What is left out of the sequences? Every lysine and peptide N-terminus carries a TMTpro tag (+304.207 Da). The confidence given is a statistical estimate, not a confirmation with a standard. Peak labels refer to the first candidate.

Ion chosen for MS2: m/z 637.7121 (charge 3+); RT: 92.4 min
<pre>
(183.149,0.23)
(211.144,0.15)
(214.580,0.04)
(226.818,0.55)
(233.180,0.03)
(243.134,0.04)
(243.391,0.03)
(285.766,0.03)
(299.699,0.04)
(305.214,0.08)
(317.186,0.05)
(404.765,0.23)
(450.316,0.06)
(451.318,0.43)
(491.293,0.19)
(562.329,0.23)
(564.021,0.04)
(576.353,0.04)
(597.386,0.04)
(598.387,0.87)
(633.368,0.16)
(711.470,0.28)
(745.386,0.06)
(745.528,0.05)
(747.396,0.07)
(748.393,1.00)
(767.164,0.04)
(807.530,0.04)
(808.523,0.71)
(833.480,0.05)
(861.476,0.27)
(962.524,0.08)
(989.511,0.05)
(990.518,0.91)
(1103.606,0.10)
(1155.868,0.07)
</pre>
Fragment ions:
451.318 → y1+
598.387 → y2+
299.699 → y2++
711.470 → y3+
808.523 → y4+
404.765 → y4++
491.293 → b1+
562.329 → b2+
633.368 → b3+
748.393 → b4+
861.476 → b5+
990.518 → b6+
1103.606 → b7+
833.480 → a5+
962.524 → a6+
183.149 → IP-CO internal
211.144 → IP internal
243.134 → LE internal
305.214 → whole tag
Best candidate: WAADLEIPLFK, confident, 99%
PTMs: only the fixed ones; Monoisotopic mass: 1910.1163 Da; Precursor mass error: -0.9 ppm; Bond coverage: 10 of 10; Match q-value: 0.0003; Measured neutral mass: 1910.114 Da; Residues the ladder does not order: none

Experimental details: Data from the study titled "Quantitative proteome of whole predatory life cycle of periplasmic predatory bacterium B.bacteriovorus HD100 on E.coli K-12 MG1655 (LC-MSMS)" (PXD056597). The sample comes from Bdellovibrio bacteriovorus HD100. Experimental condition: strain: HD100 and K-12 MG1655; material: cell pellet; genotype: wild type; medium: Ca/HEPES buffer. Digest: trypsin. Spectra from Orbitrap Fusion Lumos.